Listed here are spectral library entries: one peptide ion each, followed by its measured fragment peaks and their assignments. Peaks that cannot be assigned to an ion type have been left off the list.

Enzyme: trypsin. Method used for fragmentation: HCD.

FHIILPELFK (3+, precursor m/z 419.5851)
110.07=18.42 imm. H
120.08=42.50 imm. F
129.10=30.54 y1-H2O
130.09=21.14 y1-NH3
147.11=26.54 y1
199.11=18.25 int. PE-CO
215.14=5.44 int. EL-CO
223.15=3.94 int. HI-CO
227.10=54.64 int. PE
243.13=5.27 int. EL
251.15=4.26 int. HI
257.14=10.76 a2
276.17=6.52 y2-H2O
285.13=100.00 b2
294.18=28.91 y2
317.18=5.86 y5²⁺
340.19=19.32 int. LPE
364.23=2.60 int. HII
380.21=2.77 b3-H2O
398.22=85.79 b3
407.26=9.03 y3
483.30=4.79 a4
511.30=13.79 b4
536.31=5.67 y4
633.36=8.47 y5
P(correct): 0.99